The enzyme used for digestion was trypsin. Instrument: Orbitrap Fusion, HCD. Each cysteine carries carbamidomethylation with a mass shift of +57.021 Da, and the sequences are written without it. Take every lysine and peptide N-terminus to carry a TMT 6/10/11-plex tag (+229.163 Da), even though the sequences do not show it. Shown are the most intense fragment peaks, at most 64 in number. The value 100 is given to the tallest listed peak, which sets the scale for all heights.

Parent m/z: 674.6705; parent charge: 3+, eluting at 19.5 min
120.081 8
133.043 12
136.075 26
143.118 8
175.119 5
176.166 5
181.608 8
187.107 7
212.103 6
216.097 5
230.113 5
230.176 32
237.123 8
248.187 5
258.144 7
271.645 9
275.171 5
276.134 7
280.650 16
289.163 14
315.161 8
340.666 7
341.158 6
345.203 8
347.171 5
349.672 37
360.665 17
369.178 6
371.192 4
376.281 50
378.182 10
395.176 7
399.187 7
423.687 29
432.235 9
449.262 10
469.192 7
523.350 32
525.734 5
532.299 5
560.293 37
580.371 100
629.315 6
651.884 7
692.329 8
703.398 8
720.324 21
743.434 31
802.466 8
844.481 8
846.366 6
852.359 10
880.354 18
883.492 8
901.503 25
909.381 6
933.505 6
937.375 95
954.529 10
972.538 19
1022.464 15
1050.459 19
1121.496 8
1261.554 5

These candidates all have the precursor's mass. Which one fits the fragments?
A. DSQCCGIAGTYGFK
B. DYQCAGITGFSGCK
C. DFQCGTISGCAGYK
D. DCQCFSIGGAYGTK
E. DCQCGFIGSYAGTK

A fits best. Matched b and y fragment ions: 15 for A, 2 for B, 2 for C, 2 for D and 2 for E.

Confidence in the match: 0.99
Peak labels: y3 (580.371); b6 (937.375); y1 (376.281); b3 (560.293); y2 (523.350); y4 (743.434); Y immonium (136.075); y6 (901.503); b4 (720.324); y7 (972.538); b7 (1050.459); b5 (880.354); a7 (1022.464); C(cam) immonium (133.043); a5 (852.359); y7-H2O (954.529); b2 (432.235); y6-H2O (883.492); b1 (345.203); y5 (844.481); b8 (1121.496); a4 (692.329); F immonium (120.081); a6 (909.381); int AGT-H2O (212.103); a3 (532.299); b10-H2O (1261.554); int SQ (216.097); int AGT (230.113)